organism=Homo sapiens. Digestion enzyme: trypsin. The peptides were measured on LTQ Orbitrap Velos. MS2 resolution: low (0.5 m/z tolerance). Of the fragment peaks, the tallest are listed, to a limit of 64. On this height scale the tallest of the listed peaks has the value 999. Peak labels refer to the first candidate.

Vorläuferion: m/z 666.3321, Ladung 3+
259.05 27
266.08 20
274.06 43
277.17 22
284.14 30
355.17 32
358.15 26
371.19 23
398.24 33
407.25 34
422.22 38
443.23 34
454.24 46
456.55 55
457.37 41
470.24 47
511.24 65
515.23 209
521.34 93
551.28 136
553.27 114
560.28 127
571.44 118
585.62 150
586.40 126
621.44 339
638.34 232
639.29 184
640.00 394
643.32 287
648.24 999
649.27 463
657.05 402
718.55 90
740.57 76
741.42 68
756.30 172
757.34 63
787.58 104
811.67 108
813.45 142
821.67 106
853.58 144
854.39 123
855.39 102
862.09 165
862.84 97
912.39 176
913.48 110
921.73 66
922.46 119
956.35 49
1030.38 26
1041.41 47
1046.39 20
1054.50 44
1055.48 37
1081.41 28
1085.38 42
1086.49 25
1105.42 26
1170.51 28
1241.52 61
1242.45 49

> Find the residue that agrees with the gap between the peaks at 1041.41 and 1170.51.
The residue matching the gap of 129.10 is glutamate (E), residue mass 129.04.

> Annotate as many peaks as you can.
ion	m/z
b2	274.06
y2	284.14
y3	355.17
b3	371.19
b4	470.24
y4	515.23
b9^2	521.34
b10^2	585.62
b11^2	621.44
y5	643.32
y6	756.30
y6 isotope	757.34
b7	813.45
y15-H2O^2	853.58
b8	912.39
b8 isotope	913.48
y8	956.35
b9	1041.41
y9	1085.38
y9 isotope	1086.49
b10	1170.51
b11	1241.52
b11 isotope	1242.45

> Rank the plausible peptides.
IC[Carbamidomethyl]PVETLVEEAIQC[Carbamidomethyl]AEK[Label:13C(6)15N(2)]
Match confidence: very high

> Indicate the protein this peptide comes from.
Enoyl-CoA hydratase, mitochondrial (ECHS1, P30084), residues 212 to 228.

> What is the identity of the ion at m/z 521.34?
The ion at m/z 521.34 is b9^2, corresponding to the first 9 residues (ICPVETLVE), charge 2+.

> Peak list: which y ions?
y2, y3, y4, y5, y6, y8 and y9.